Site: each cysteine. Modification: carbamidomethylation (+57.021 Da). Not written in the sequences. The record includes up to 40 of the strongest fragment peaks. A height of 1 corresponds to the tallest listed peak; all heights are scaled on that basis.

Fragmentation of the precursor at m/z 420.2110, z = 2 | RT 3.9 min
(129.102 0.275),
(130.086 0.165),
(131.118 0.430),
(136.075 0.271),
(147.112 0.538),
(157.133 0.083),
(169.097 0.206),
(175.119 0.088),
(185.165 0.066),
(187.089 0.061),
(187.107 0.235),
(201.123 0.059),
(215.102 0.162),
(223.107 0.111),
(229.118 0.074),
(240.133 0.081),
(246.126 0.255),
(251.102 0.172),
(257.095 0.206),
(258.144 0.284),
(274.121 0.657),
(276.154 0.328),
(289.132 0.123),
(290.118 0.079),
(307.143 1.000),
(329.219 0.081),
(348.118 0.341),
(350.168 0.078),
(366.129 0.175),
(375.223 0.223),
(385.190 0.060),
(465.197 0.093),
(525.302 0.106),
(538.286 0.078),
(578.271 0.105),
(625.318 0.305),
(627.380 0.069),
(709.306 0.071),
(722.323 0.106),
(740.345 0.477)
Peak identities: 147.112 y1+; 276.154 y2+; 375.223 y3+; 538.286 y4+; 625.318 y5+; 740.345 y6+; 215.102 b2+; 465.197 b4+; 129.102 y1-H2O+; 130.086 y1-NH3+; 258.144 y2-H2O+; 187.107 a2+; 348.118 int DSY-H2O; 350.168 int SYV; 366.129 int DSY; 136.075 immonium Y
Sequence: VDSYVEK [confident, 99%]
Mods: none; Monoisotopic mass: 838.4072 Da; Error: +0.2 ppm; Observed mass: 838.407 Da

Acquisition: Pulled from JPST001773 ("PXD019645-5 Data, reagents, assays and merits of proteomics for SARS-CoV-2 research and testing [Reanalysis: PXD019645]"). The protease used was trypsin. Data acquired on Orbitrap Fusion Lumos.